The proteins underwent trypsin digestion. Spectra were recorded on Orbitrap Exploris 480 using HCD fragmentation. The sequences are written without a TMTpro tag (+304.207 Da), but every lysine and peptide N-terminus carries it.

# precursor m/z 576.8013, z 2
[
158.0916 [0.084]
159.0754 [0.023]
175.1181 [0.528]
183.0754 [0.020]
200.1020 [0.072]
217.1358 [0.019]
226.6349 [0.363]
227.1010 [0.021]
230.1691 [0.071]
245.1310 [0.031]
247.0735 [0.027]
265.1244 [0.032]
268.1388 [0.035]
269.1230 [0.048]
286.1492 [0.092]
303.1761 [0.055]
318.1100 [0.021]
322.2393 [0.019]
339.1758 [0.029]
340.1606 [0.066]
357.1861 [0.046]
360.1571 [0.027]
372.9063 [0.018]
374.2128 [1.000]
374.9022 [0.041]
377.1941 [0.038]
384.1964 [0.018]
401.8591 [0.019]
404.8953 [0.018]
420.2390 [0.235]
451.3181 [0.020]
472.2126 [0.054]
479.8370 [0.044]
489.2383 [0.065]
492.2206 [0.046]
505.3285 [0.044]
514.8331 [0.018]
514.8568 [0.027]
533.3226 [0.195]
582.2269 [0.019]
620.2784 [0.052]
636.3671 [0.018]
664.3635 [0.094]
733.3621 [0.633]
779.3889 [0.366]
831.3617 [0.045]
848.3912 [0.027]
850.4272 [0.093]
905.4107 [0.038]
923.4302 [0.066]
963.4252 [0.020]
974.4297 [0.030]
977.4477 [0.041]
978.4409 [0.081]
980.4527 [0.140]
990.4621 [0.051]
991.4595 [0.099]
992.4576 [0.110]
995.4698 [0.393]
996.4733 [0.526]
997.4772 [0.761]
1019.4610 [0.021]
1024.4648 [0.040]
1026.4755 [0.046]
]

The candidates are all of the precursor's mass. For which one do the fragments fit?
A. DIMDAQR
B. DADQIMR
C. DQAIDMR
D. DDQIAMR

The answer is A. Counting the matched b and y ions gives 11 for A, 3 for B, 3 for C and 4 for D.

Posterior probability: 99%
Annotated peaks:
175.1181	y1
303.1761	y2
374.2128	y3
489.2383	y4
620.2784	y5
733.3621	y6
420.2390	b1
533.3226	b2
664.3635	b3
779.3889	b4
850.4272	b5
158.0916	y1-NH3
286.1492	y2-NH3
357.1861	y3-NH3
472.2126	y4-NH3
505.3285	a2
636.3671	a3
200.1020	int. AQ
217.1358	int. IM-CO
245.1310	int. IM
247.0735	int. MD
318.1100	int. MDA
360.1571	int. IMD